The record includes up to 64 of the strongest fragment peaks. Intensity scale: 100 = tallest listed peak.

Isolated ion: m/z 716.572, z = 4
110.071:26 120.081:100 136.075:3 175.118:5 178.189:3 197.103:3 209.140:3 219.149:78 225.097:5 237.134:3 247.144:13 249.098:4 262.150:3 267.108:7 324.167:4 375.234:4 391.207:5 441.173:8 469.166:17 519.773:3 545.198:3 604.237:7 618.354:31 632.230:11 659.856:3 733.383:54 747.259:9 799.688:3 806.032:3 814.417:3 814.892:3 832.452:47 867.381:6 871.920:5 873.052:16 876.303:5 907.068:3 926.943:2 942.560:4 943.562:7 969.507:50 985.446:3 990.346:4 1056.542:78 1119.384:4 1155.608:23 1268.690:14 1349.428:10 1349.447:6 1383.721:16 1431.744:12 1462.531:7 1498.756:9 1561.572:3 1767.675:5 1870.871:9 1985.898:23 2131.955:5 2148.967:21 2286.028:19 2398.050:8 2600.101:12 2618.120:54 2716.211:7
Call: FVSDEHYDENEDDLVSHVDGSVISR 99%
Modified residues: none | Monoisotopic mass: 2862.2580 Da | Backbone bonds with an ion: 18 of 24 | Observed mass: 2862.259 Da | Order not fixed by the main ion series: S3-E5, E9-E11, G20-V22
Fragment annotation:
  110.071 immonium H
  120.081 immonium F
  136.075 immonium Y
  175.118 y1
  197.103 internal-SH-CO
  209.140 internal-HV-CO
  219.149 a2
  225.097 internal-SH
  237.134 internal-HV
  247.144 b2
  249.098 internal-EH-H2O
  262.150 y2
  267.108 internal-EH
  324.167 internal-VSH
  375.234 y3
  469.166 internal-SDEH
  519.773 y10-H2O²⁺
  545.198 internal-DEHY
  618.354 y6
  733.383 y7
  832.452 y8
  873.052 y23³⁺
  926.943 y17-H2O²⁺
  969.507 y9
  1056.542 y10
  1155.608 y11
  1268.690 y12
  1383.721 y13
  1462.531 b12-H2O
  1498.756 y14
  1870.871 y17
  1985.898 y18
  2131.955 y19-NH3
  2148.967 y19
  2286.028 y20
  2398.050 y21-NH3
  2600.101 y23-NH3
  2716.211 y24

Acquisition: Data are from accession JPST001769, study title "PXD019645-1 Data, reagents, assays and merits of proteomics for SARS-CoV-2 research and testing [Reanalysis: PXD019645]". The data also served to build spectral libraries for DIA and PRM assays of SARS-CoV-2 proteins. For digestion, trypsin was used. MS used: Orbitrap Fusion Lumos.